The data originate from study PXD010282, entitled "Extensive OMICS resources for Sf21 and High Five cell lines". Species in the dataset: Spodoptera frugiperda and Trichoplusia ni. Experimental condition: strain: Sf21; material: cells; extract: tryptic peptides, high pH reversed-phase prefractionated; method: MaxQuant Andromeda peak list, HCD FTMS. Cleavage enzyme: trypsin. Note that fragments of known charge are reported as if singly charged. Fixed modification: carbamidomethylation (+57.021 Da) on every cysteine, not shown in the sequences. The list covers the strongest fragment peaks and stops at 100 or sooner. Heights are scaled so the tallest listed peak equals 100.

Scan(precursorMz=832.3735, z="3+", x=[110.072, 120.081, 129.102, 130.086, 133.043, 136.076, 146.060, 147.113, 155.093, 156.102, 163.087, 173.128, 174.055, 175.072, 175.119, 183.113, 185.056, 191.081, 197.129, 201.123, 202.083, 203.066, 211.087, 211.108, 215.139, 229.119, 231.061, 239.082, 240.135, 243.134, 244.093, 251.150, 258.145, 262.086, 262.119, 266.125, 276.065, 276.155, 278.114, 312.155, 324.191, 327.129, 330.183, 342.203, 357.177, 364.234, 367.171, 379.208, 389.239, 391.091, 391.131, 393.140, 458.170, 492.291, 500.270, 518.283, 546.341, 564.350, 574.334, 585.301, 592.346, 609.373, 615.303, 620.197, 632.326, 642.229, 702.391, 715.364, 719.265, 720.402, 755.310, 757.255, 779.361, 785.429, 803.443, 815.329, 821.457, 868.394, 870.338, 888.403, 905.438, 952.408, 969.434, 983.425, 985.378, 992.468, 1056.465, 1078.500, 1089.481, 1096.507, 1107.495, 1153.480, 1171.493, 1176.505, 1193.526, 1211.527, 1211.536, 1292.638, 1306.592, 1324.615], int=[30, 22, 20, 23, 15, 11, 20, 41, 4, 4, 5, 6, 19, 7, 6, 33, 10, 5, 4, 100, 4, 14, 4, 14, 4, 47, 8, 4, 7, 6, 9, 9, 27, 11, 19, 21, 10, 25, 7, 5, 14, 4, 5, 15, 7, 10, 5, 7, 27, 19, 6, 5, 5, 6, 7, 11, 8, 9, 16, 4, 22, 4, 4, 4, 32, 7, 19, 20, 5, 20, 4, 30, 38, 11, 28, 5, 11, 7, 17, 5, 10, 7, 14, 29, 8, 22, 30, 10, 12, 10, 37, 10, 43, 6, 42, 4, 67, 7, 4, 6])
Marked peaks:
147.11 y1 +K
276.16 y2 +E
389.24 y3 +L
518.28 y4 +E
632.33 y5 +N
779.36 y6 +M(ox)
969.43 y7 +W(kyn)
1056.47 y8 +S
1171.49 y9 +D
229.12 b2 +EV
342.20 b3 +L
592.35 b5 +LH
720.40 b6 +Q
821.46 b7 +T
1096.51 b9 +CD
1211.54 b10 +D
1324.62 b11 +I
129.10 y1-18
130.09 y1-17
258.15 y2-18
500.27 y4-18
615.30 y5-17
715.36 y6-64
905.44 y7-64
952.41 y7-17
992.47 y8-64
1107.50 y9-64
1153.48 y9-18
211.11 b2-18
324.19 b3-18
574.33 b5-18
702.39 b6-18
803.44 b7-18
1078.50 b9-18
1193.53 b10-18
201.12 a2
564.35 a5
175.07 int. DS-28
185.06 int. DS-18
203.07 int. DS
215.14 int. EL-28
231.06 int. DD
243.13 int. EL
244.09 int. NE
251.15 int. LH
262.09 int. TC
266.13 int. HQ
276.07 int. CD
278.11 int. SW(kyn)
357.18 int. NEL
364.23 int. LLH
367.17 int. HQT
379.21 int. LHQ
391.09 int. CDD
391.13 int. M(ox)NE
393.14 int. DSW(kyn)
492.29 int. LLHQ
110.07 imm. H
133.04 imm. C(cam)
Matches:
  EVLLHQTCDDIDSW(kyn)M(ox)NELEK - 0.90
Modifications: oxidation to kynurenine on W14 and oxidation on M15
Formula: C104H163N27O40S2
Precursor mass error: -0.2 ppm
Explained intensity: 75%
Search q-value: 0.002
Observed mass: 2494.099 Da